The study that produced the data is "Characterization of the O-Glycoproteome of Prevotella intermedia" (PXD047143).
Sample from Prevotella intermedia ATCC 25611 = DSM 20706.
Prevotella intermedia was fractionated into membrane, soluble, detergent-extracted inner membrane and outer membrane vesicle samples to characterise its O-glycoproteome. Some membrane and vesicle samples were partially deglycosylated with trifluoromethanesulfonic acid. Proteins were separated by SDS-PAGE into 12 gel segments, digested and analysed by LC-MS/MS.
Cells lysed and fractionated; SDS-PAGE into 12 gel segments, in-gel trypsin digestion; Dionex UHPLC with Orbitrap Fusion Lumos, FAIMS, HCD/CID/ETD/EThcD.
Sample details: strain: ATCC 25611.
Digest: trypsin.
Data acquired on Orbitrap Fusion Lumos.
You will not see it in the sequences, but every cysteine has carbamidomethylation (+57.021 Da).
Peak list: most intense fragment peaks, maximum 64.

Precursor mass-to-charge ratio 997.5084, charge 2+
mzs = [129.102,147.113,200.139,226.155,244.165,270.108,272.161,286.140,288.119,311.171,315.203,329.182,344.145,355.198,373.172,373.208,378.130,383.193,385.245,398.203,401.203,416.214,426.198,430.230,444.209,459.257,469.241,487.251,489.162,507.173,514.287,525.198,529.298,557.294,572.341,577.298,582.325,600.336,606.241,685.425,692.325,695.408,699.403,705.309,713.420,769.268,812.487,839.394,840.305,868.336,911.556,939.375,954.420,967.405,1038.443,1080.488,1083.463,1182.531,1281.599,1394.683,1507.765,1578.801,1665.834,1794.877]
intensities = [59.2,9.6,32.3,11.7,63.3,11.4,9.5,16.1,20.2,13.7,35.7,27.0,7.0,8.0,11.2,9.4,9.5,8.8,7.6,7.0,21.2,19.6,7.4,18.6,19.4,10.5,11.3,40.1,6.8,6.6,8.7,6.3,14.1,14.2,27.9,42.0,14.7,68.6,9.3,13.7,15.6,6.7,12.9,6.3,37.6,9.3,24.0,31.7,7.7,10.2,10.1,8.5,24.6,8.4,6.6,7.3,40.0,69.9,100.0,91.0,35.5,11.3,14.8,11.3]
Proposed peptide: AKESAIIVVEDFDFDAPK
P(correct): 0.99
PTMs: none
Error: -1.1 ppm
Share of listed intensity explained: 85%
Cleavages seen: 16 of 17
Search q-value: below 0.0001
Source protein: Large ribosomal subunit protein uL4 (rplD, A0A0S3UJA6)
Measured neutral mass: 1993.002 Da
Assignments:
y11	1281.599
y12	1394.683
y10	1182.531
b6	600.336
y2	244.165
y1-H2O	129.102
y5	577.298
b5	487.251
y9	1083.463
b7	713.420
y3	315.203
y13	1507.765
b2	200.139
y7	839.394
a6	572.341
b3	329.182
y8	954.420
b8	812.487
ESAI internal	401.203
ESA internal	288.119
b4	416.214
y4	430.230
y6	692.325
y15	1665.834
b6-H2O	582.325
b3-H2O	311.171
a7	685.425
y2-H2O	226.155
ESA-H2O internal	270.108
b5-H2O	469.241
y16	1794.877
y14	1578.801
a5	459.257
b9	911.556
y1	147.113
SAI internal	272.161
DFD internal	378.130
SAII internal	385.245
VED internal	344.145
b4-H2O	398.203
b7-H2O	695.408
EDFD internal	507.173
DFDF internal	525.198